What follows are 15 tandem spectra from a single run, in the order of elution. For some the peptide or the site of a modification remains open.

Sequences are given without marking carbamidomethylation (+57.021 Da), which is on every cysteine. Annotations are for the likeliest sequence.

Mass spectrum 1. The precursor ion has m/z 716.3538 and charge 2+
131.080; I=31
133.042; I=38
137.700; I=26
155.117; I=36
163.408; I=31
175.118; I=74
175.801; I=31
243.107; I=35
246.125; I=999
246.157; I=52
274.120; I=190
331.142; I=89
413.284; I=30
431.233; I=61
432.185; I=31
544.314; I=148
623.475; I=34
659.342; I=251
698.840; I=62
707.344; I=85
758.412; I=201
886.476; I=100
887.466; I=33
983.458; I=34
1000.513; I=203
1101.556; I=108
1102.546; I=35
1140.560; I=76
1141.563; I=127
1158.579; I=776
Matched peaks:
246.125 → a2
1158.579 → y11
659.342 → y6
1000.513 → y9
758.412 → y7
274.120 → b2
544.314 → y5
1141.563 → y11-NH3
1101.556 → y10
886.476 → y8
331.142 → b3
707.344 → precursor-H2O++
1140.560 → y11-H2O
175.118 → y1
431.233 → y4
246.157 → y2
133.042 → a1
243.107 → int. NQ
983.458 → b9-H2O
432.185 → b4
Peptide: CIGTNQVDLNAAR
Certainty: very strong, 99%
PTMs: only the fixed ones
Elemental formula: C57H98N20O21S
Intensity explained: 91%
Bonds covered: 10 of 12
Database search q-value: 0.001

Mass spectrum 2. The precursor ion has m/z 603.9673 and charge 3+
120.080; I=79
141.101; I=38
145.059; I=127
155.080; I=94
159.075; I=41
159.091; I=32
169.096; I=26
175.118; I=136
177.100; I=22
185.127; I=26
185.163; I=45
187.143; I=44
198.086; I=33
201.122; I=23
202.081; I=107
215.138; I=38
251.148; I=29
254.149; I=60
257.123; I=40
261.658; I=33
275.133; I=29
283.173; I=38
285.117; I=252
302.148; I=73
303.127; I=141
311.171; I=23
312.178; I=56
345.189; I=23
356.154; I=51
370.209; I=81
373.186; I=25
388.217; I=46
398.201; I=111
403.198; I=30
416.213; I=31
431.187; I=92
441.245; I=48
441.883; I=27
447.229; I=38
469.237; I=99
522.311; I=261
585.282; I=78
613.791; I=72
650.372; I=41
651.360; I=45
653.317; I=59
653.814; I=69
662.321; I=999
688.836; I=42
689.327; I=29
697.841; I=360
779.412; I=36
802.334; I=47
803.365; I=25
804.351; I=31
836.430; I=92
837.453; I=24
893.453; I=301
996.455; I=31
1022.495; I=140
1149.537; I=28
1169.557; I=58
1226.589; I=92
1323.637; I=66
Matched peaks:
662.321 → y12++
697.841 → y13++
893.453 → y8
522.311 → y4
285.117 → b4-H2O
303.127 → b4
1022.495 → y9
175.118 → y1
145.059 → b2
398.201 → b5-H2O
202.081 → b3
469.237 → b6-H2O
155.080 → int. PG
1226.589 → y11
836.430 → y7
431.187 → int. PGFE
120.080 → imm. F
585.282 → y10++
302.148 → int. PGF
613.791 → y11++
653.814 → y12-NH3++
1323.637 → y12
653.317 → y12-H2O++
1169.557 → y10
312.178 → y2
388.217 → a5
187.143 → int. TI-CO
688.836 → y13-H2O++
650.372 → y5
159.075 → int. GT
141.101 → int. AP-CO
447.229 → y8++
215.138 → int. TI
779.412 → y6
261.658 → y4++
416.213 → b5
251.148 → int. LH
689.327 → y13-NH3++
275.133 → a4
185.127 → int. IA
169.096 → int. AP
373.186 → int. APGF
Peptide: SGGTIAPGFEGGQ[Deamidated]QPLHR
Certainty: weak, 60%
Not ruled out: SGGTIAPGFEGGQQ[Deamidated]PLHR [weak, 40%]

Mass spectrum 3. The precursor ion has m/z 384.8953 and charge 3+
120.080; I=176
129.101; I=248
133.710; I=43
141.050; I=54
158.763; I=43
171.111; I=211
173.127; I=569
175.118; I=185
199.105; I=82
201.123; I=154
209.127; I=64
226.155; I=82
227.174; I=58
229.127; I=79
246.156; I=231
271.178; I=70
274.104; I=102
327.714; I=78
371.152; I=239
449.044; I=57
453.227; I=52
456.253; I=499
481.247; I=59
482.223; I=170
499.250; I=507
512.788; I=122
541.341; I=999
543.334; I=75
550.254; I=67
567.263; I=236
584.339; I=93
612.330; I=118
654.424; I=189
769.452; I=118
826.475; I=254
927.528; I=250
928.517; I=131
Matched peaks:
541.341 → y5
499.250 → b5
826.475 → y8
927.528 → y9
371.152 → int. PTGD
246.156 → y2
171.111 → int. PT-CO
654.424 → y6
175.118 → y1
482.223 → b5-NH3
512.788 → y10++
612.330 → b6
769.452 → y7
274.104 → int. TGD
584.339 → a6
226.155 → b2
199.105 → int. PT
229.127 → y2-NH3
327.714 → y6++
271.178 → y5++
209.127 → b2-NH3
481.247 → b5-H2O
227.174 → int. IL
Peptide: KPTGDILS[Dehydrated]IAR
Certainty: strong, 85%
PTMs: dehydration on S8
Elemental formula: C51H89N15O15
Intensity explained: 64%
Bonds covered: 8 of 10
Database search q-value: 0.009

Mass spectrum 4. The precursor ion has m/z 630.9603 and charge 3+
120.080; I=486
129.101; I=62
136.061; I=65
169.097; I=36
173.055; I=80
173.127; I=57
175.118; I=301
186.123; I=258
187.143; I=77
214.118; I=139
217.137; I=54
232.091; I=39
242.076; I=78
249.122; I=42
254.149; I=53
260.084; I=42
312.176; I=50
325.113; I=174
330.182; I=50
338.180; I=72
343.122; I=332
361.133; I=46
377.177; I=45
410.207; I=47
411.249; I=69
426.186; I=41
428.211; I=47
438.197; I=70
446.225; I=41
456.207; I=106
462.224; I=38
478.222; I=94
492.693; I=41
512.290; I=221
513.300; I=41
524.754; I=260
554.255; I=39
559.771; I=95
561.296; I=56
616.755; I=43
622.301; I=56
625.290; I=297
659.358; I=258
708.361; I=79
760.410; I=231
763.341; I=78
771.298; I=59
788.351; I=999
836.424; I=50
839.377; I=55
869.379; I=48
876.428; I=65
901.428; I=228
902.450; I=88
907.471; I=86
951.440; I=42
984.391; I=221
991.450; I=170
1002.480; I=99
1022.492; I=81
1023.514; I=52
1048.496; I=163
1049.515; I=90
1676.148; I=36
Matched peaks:
120.080 → imm. F
175.118 → y1
625.290 → precursor-NH3+++
186.123 → a2
659.358 → y5
760.410 → y6
512.290 → y4
984.391 → b9
214.118 → b2
907.471 → y7
1022.492 → y8
338.180 → int. TVH
411.249 → y3
839.377 → y14++
330.182 → y5++
312.176 → y2
869.379 → b8
616.755 → b11++
426.186 → b8-H2O++
492.693 → b9++
Peptide: NVSHDNTTDFTFTVHR
Certainty: very strong, 99%
PTMs: none
Elemental formula: C81H119N25O28
Intensity explained: 40%
Bonds covered: 9 of 15
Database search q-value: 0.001

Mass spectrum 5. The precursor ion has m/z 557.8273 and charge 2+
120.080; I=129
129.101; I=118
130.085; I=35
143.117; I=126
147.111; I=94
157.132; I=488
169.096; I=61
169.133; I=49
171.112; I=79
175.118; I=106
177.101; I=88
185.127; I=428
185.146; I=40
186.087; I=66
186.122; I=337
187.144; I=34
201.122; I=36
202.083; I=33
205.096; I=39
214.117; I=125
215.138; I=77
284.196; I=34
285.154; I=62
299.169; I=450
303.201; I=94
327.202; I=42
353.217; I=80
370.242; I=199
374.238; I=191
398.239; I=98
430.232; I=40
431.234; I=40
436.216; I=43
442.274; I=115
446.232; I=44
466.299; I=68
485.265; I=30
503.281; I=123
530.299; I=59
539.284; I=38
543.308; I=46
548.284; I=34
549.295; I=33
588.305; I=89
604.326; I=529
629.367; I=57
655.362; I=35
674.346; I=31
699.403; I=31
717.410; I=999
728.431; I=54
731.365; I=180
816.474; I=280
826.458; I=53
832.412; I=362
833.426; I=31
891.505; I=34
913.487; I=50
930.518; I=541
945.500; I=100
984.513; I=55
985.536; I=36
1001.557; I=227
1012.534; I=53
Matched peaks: none
Peptide: unassigned

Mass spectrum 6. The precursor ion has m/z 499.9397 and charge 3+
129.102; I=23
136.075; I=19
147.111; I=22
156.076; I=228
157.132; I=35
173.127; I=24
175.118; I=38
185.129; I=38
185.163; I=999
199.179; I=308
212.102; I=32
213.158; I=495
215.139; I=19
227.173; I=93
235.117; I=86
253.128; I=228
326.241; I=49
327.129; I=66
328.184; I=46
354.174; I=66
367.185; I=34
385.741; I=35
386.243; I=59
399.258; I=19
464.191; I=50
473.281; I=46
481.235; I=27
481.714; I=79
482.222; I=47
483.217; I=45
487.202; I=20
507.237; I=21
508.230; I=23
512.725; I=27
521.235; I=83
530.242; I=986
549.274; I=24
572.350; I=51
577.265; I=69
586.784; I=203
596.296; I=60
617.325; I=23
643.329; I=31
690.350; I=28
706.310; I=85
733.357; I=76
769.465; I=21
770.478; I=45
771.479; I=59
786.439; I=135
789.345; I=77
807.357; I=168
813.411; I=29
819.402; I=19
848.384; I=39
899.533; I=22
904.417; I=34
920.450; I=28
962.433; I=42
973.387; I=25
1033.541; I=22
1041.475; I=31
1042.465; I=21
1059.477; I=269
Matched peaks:
185.163 → a2
530.242 → y9++
213.158 → b2
199.179 → int. IL-CO
1059.477 → y9
253.128 → y2
156.076 → y1
586.784 → y10++
227.173 → int. IL
235.117 → y2-H2O
706.310 → int. PNDHLE
521.235 → y9-H2O++
481.714 → y8++
733.357 → y6
577.265 → int. PNDHL
327.129 → int. PND
354.174 → y3
596.296 → y5
326.241 → b3
483.217 → y4
962.433 → y8
848.384 → y7
367.185 → y6++
212.102 → int. PN
643.329 → y11++
1041.475 → y9-H2O
481.235 → int. HLET
Peptide: IVILPNDHLETPH
Certainty: very strong, 99%
PTMs: none
Elemental formula: C68H108N18O20
Intensity explained: 77%
Bonds covered: 11 of 12
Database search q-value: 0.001

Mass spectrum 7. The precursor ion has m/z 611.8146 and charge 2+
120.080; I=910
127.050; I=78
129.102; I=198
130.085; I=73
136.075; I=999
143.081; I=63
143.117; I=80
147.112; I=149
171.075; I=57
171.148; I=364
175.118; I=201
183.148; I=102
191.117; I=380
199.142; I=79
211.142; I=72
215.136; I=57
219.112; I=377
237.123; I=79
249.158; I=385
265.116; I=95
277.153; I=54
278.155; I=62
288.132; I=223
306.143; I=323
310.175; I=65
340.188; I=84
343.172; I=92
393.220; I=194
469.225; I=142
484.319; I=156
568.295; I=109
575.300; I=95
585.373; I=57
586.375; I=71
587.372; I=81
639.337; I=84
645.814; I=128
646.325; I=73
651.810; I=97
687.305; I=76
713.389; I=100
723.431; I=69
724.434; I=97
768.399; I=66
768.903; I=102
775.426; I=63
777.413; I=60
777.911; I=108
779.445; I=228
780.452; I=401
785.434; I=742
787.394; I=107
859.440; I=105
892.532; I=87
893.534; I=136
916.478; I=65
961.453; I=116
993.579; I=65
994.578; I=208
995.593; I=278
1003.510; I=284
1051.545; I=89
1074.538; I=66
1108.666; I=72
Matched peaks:
120.080 → imm. F
785.434 → y7
191.117 → a2
219.112 → b2
306.143 → b3
1003.510 → y9
288.132 → b3-H2O
129.102 → y1-H2O
393.220 → y7++
147.112 → y1
469.225 → int. PIEE
568.295 → int. PIEEV
575.300 → y5
340.188 → int. PIE
130.085 → y1-NH3
768.399 → y7-NH3
1074.538 → y10
916.478 → y8
Peptide: FASMPIEEVAK selected as M+1
Certainty: very strong, 99%
PTMs: none
Elemental formula: C55H88N12O17S
Intensity explained: 42%
Bonds covered: 6 of 10
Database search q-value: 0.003

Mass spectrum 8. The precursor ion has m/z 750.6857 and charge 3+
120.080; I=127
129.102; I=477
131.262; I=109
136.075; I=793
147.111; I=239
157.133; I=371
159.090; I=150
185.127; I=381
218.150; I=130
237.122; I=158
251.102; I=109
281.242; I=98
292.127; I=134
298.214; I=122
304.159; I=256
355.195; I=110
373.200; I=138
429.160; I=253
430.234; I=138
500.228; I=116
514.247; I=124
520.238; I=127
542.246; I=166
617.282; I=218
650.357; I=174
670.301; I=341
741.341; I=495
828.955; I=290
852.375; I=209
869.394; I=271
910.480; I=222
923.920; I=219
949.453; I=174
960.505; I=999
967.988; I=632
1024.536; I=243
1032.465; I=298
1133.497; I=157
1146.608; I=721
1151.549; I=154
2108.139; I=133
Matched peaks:
136.075 → imm. Y
741.341 → y7
129.102 → y1-H2O
670.301 → y6
1032.465 → y9
869.394 → y8
147.111 → y1
852.375 → y8-NH3
949.453 → b9
1133.497 → y10
430.234 → b5
218.150 → y2
520.238 → int. YQID
Peptide: AGTSLYQIDPATYQASYDSAK
Certainty: strong, 90%
PTMs: none
Elemental formula: C99H148N24O36
Intensity explained: 36%
Bonds covered: 9 of 20
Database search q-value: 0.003

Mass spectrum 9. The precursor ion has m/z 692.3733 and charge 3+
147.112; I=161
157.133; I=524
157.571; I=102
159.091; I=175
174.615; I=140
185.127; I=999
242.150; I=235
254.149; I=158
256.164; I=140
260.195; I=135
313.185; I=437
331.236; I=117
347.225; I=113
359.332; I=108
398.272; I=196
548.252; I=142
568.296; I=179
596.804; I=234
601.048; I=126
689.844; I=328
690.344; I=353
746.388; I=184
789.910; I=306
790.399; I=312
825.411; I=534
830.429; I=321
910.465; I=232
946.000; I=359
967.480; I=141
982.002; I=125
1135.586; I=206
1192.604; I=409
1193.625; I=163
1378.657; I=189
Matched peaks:
185.127 → b2
825.411 → y17++
157.133 → a2
313.185 → b4
1192.604 → y13
946.000 → y20++
690.344 → y14++ M+1
689.844 → y14++
830.429 → y9
789.910 → y16++
242.150 → int. AGI
596.804 → y13++
910.465 → y19++
1135.586 → y12
1378.657 → y14
746.388 → y15++
568.296 → y12++
159.091 → imm. W
147.112 → y1
967.480 → y10
256.164 → b3
260.195 → y2
331.236 → y3
Peptide: IAAGIASLWGPAHGGANEAALK
Certainty: very strong, 99%
PTMs: none
Elemental formula: C93H147N27O27
Intensity explained: 80%
Bonds covered: 14 of 21
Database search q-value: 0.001

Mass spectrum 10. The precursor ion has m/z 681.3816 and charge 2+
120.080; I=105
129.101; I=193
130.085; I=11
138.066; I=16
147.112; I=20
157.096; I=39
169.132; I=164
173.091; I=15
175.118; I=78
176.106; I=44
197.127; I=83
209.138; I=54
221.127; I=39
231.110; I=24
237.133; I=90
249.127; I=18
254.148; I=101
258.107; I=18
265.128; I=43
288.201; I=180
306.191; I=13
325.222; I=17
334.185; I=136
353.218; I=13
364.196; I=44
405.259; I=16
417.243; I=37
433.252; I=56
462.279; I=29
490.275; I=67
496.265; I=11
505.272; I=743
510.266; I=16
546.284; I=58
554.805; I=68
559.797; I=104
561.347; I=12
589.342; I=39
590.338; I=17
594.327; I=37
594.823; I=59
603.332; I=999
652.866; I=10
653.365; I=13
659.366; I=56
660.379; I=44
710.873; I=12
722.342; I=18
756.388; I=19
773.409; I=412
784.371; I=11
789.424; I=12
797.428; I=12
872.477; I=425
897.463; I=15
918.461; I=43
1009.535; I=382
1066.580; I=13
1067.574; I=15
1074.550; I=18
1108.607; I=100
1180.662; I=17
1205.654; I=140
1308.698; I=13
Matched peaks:
603.332 → y10++
505.272 → y8++
872.477 → y7
773.409 → y6
1009.535 → y8
129.101 → a2
288.201 → y2
169.132 → int. VP-CO
1205.654 → y10
334.185 → int. PVH
254.148 → b3
1108.607 → y9
237.133 → int. VH
197.127 → int. VP
175.118 → y1
554.805 → y9++
490.275 → b5
594.823 → y10-NH3++
546.284 → y4
433.252 → int. VPVH
659.366 → y5
209.138 → int. VH-CO
660.379 → int. PVHVNI
157.096 → b2
589.342 → b6
594.327 → b11++
417.243 → y3
462.279 → a5
756.388 → y6-NH3
1074.550 → b10
325.222 → a4
353.218 → b4
653.365 → y11++ M+1
561.347 → a6
496.265 → y8-H2O++
652.866 → y11++
Peptide: GVPVHVNIEEIR
Certainty: very strong, 99%
PTMs: none
Elemental formula: C60H100N18O18
Intensity explained: 87%
Bonds covered: 11 of 11
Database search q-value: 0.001

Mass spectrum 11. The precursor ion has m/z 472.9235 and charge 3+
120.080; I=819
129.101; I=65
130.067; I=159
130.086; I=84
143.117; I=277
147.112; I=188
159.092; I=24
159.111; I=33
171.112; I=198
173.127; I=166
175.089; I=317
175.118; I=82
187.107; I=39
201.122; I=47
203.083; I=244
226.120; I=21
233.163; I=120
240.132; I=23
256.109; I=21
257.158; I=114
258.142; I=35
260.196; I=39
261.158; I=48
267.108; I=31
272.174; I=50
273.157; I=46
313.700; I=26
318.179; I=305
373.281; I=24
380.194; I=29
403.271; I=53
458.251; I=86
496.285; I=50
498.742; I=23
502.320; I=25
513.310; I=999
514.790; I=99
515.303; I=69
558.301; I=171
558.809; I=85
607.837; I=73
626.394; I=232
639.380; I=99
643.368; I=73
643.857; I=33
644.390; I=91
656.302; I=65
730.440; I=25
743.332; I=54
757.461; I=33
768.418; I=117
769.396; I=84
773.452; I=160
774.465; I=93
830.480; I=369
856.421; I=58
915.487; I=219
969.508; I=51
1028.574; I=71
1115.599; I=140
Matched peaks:
120.080 → imm. F
175.089 → a2
203.083 → b2
915.487 → y7
147.112 → y1
558.301 → y9++
1115.599 → y9
768.418 → y6
514.790 → y8++
639.380 → y5
458.251 → y7++
130.086 → y1-NH3
643.368 → y11++
607.837 → y10++
1028.574 → y8
129.101 → y1-H2O
260.196 → y2
258.142 → int. AVS
502.320 → y4
373.281 → y3
240.132 → int. AVS-H2O
Peptide: MAVSLFEHELIK
Certainty: very strong, 99%
PTMs: none
Elemental formula: C65H105N15O18S
Intensity explained: 40%
Bonds covered: 11 of 11
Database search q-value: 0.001

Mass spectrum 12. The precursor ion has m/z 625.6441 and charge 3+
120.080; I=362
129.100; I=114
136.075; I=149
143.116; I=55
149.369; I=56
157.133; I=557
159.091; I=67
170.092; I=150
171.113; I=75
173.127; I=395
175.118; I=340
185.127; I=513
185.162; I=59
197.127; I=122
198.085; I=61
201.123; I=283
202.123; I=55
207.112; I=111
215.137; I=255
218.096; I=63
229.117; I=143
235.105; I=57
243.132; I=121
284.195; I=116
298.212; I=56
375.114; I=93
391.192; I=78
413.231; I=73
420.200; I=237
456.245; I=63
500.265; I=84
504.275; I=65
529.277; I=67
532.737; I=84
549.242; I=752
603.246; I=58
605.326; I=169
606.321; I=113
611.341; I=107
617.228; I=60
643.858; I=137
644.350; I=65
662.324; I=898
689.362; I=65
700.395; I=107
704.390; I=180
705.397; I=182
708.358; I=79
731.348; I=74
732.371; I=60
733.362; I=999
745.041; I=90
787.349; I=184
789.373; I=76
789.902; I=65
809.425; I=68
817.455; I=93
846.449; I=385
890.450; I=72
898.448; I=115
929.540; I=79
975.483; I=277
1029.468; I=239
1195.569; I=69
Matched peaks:
733.362 → y6
662.324 → y5
549.242 → y4
157.133 → a2
185.127 → b2
846.449 → y7
175.118 → y1
201.123 → int. VE-CO
975.483 → y8
215.137 → int. IE-CO
1029.468 → b10
420.200 → y3
787.349 → b8
229.117 → int. VE
243.132 → int. IE
284.195 → b3
375.114 → int. SN[Deamidated]GD
500.265 → b5
1195.569 → b12-H2O
298.212 → int. LAI
Peptide: ALVESN[Deamidated]GDIELAIENMR
Certainty: strong, 90%
PTMs: deamidation on N6
Elemental formula: C78H131N21O30S
Intensity explained: 60%
Bonds covered: 11 of 16

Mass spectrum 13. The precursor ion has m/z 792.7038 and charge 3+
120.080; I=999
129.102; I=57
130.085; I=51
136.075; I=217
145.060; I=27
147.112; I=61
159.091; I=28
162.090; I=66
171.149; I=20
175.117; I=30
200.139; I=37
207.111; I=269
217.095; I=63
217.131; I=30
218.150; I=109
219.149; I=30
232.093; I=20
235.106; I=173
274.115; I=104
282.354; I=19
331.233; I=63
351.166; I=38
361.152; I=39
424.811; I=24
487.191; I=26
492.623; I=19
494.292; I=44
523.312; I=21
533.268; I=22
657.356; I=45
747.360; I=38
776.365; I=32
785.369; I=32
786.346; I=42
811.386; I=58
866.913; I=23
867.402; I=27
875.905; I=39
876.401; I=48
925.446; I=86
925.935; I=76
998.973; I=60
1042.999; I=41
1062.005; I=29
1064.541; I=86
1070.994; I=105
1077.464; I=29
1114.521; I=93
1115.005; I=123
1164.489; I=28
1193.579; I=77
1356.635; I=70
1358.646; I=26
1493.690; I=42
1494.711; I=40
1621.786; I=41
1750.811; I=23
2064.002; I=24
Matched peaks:
120.080 → imm. F
207.111 → a2
136.075 → imm. Y
235.106 → b2
1115.005 → b19++
218.150 → y2
1070.994 → y18++
274.115 → b3-H2O
1114.521 → y19++
925.446 → y15++
1064.541 → y8
1193.579 → y9
1356.635 → y10
217.095 → b2-H2O
331.233 → y3
147.112 → y1
998.973 → y16++
811.386 → y13++
129.102 → y1-H2O
130.085 → y1-NH3
876.401 → y14++ M+1
657.356 → y5
494.292 → y4
1493.690 → y11
1621.786 → y13
361.152 → b4-H2O
875.905 → y14++
747.360 → y11++
200.139 → y2-H2O
1062.005 → y18-H2O++
1164.489 → b11-H2O
867.402 → y14-NH3++
145.060 → int. SG
487.191 → int. GHYE
1750.811 → y14
866.913 → y14-H2O++
232.093 → int. SGS
Peptide: FSGSFVEAGHYEPFYYYIAK selected as M+1
Certainty: very strong, 99%
PTMs: none
Elemental formula: C117H151N23O31
Intensity explained: 84%
Bonds covered: 15 of 19
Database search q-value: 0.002

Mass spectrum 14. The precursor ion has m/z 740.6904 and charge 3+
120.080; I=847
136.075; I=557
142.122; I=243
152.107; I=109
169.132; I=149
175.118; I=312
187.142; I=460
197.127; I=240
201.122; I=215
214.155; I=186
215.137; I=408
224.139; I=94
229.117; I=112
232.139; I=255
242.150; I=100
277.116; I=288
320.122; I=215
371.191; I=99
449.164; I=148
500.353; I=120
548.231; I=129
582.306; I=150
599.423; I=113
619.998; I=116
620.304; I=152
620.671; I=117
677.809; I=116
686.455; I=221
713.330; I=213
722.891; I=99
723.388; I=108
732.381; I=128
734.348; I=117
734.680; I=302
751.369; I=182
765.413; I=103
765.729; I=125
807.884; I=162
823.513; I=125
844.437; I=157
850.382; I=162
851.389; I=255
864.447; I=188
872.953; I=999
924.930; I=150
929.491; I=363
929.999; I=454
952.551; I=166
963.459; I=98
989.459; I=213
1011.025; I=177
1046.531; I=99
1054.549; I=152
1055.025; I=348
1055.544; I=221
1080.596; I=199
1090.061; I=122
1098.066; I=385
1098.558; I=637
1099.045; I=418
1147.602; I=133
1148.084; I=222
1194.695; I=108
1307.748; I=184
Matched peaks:
120.080 → imm. F
175.118 → y1
734.680 → precursor-NH3+++
232.139 → y2
851.389 → y15++
713.330 → y7
989.459 → y17++
214.155 → a2
807.884 → y14++
850.382 → y8
620.304 → y11++
924.930 → y16++
734.348 → precursor-H2O+++
677.809 → y12++
242.150 → b2
371.191 → b3
963.459 → y9
224.139 → b2-H2O
Peptide: QLEFSLFDFELHATHGDGR selected as M+1
Certainty: very strong, 98%
PTMs: none
Elemental formula: C100H143N27O31
Intensity explained: 26%
Bonds covered: 11 of 18
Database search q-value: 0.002

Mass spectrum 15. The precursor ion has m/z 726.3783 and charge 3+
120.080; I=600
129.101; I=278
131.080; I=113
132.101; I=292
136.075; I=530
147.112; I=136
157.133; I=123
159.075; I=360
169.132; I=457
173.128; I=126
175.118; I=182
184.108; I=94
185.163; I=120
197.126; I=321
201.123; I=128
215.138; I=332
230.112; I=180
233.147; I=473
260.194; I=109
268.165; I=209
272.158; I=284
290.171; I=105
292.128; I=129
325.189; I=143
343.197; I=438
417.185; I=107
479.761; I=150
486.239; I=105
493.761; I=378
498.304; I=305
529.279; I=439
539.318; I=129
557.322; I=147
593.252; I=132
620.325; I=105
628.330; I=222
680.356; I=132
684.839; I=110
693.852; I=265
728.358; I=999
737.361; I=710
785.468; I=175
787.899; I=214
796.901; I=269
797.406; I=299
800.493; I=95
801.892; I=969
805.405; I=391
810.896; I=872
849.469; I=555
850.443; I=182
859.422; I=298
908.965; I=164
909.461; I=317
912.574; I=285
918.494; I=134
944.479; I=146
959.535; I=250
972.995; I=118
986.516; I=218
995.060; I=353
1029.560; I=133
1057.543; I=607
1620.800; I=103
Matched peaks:
728.358 → b13-H2O++
801.892 → b14-H2O++
810.896 → b14++
737.361 → b13++
1057.543 → b9
120.080 → imm. F
849.469 → b7
233.147 → y2
169.132 → int. PV-CO
529.279 → b9++
343.197 → y4-H2O
493.761 → b8++
159.075 → int. GT
215.138 → y2-H2O
197.126 → int. PV
909.461 → b16++ M+1
498.304 → b4
859.422 → b15++
132.101 → y1
272.158 → y3-H2O
693.852 → b12++
628.330 → b11++
986.516 → b8
268.165 → int. PVA
230.112 → int. AGT
908.965 → b16++
557.322 → y6
944.479 → b17++
1029.560 → a9
539.318 → y6-H2O
972.995 → b18++
131.080 → int. GT-CO
684.839 → b12-H2O++
290.171 → y3
1620.800 → b14
Peptide: RLIDFGFHAPTMSFPVAGTL
Certainty: very strong, 99%
PTMs: none
Elemental formula: C102H153N25O26S
Intensity explained: 69%
Bonds covered: 13 of 19
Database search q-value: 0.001

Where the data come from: Protease used: trypsin. The fragmentation method was HCD, and the measurements were made on Orbitrap Exploris 480.